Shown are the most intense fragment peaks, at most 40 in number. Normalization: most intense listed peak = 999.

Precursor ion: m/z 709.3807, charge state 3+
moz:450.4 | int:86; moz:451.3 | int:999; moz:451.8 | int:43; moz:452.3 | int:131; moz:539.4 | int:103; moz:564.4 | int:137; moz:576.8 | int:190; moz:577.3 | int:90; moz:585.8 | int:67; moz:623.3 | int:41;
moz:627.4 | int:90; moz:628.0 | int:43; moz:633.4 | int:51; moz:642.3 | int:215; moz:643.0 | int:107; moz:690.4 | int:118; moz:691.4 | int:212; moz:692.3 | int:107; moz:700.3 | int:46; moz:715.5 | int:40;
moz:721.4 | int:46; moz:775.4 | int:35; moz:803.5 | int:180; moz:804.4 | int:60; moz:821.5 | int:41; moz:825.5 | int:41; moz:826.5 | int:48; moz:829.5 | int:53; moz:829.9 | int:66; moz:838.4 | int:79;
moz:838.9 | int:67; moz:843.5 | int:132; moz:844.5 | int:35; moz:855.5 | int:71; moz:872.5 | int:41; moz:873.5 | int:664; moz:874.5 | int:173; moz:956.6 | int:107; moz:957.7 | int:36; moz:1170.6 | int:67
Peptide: [TMTpro]-SSGSSYPSLLQC[Trioxidation]LK[TMTpro]
Confidence in the match: 90%
Other possibilities: -
Molecular formula: C79[13C]14H154N18[15N]4O31S
Cleavages seen: 7 of 13
Precursor neutral mass: 2125.120 Da
Annotated peaks: [(451.3, "y_1"), (564.4, "y_2"), (576.8, "b_9-H2O²⁺"), (585.8, "b_9²⁺"), (623.3, "b_4"), (627.4, "y_8²⁺"), (633.4, "b_10-H2O²⁺"), (642.3, "b_10²⁺"), (715.5, "y_3"), (825.5, "y_4-H2O"), (826.5, "y_4-NH3"), (829.5, "b_13-H2O²⁺"), (838.4, "b_13²⁺"), (843.5, "y_4"), (844.5, "y_4+i"), (855.5, "b_6-H2O"), (873.5, "b_6"), (874.5, "b_6+i"), (956.6, "y_5"), (957.7, "y_5+i"), (1170.6, "b_9")]

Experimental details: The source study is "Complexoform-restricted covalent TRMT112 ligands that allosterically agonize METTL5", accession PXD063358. Species sampled: Homo sapiens. Sample conditions: strain: Ramos; material: cells; extract: streptavidin enrichment of probe-labelled proteins (protein-directed ABPP); method: TMT multiplex, MS3, Orbitrap; multiplexed conditions: DMSO or competitors FWG-1A, FWG-1B, FWG-2A, FWG-2B (50 µM, 3 h) followed by alkyne probes FWG-3A, FWG-3B, FWG-4A, FWG-4B (10 µM, 1 h); fraction: 02. The protease used was trypsin. The data were collected using CID fragmentation. MS2 resolution: low (0.5 m/z tolerance).